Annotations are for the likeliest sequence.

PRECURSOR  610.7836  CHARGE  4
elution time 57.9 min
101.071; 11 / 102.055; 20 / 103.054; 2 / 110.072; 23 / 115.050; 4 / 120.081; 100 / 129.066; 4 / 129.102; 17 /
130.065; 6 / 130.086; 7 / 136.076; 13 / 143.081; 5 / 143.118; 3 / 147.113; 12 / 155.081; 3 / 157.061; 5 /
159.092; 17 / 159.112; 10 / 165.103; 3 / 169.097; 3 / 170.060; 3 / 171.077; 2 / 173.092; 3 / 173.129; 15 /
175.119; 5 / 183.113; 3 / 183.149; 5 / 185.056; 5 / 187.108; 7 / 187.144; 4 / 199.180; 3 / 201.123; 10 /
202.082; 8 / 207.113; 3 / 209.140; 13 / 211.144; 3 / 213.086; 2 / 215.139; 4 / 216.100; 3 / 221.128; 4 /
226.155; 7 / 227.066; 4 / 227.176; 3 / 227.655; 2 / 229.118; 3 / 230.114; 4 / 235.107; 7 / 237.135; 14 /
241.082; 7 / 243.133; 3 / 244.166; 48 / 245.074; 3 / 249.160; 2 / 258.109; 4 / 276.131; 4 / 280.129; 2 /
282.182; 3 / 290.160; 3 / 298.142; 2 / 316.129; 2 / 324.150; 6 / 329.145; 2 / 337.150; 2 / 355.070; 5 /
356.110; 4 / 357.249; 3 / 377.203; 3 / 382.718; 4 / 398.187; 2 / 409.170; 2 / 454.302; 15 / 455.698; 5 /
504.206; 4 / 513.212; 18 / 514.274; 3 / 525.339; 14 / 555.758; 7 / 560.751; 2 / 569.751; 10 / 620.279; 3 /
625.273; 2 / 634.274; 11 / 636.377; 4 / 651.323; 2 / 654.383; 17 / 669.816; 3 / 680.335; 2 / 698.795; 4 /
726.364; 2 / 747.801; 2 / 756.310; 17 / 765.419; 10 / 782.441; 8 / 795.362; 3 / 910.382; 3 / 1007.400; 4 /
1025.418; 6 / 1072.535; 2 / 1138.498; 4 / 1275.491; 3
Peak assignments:
147.113	y1
244.166	y2
357.249	y3
454.302	y4
227.655	y4^2
525.339	y5
654.383	y6
782.441	y7
237.135	b2
680.335	b6
795.362	b7
398.187	b7^2
910.382	b8
455.698	b8^2
1025.418	b9
513.212	b9^2
1138.498	b10
569.751	b10^2
634.274	b11^2
698.795	b12^2
756.310	b13^2
129.102	y1-18
130.086	y1-17
226.155	y2-18
636.377	y6-18
765.419	y7-17
382.718	y7-18^2
290.160	b3-18
1007.400	b9-18
504.206	b9-18^2
560.751	b10-18^2
625.273	b11-18^2
747.801	b13-17^2
209.140	a2
169.097	AP internal
183.149	PL-28 internal
201.123	DL-28 internal
211.144	PL internal
215.139	LE-28 internal
227.066	DE-18 internal
229.118	DL internal
230.114	QE-28 internal
243.133	LE internal
245.074	DE internal
258.109	QE internal
280.129	EAP-18 internal
282.182	APL internal
298.142	EAP internal
329.145	QEA internal
101.071	imm(Q)
102.055	imm(E)
110.072	imm(H)
120.081	imm(F)
Best hit: HVAKDEDDDLEEDFQEAPLPK
Confidence: very high
Other possibilities: none close
PTMs: none | Molecular formula: C105H158N26O41 | Precursor mass error: -1.0 ppm | Matched intensity: 70% | Bonds covered: 16 of 20 | Organism: Drosophila melanogaster | Measured neutral mass: 2439.105 Da | Order not shown by the fragments: H1-V2, A3-E6

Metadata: Sample from Drosophila melanogaster. The proteins underwent trypsin digestion. Fragment spectra were generated by HCD and measured on Q Exactive.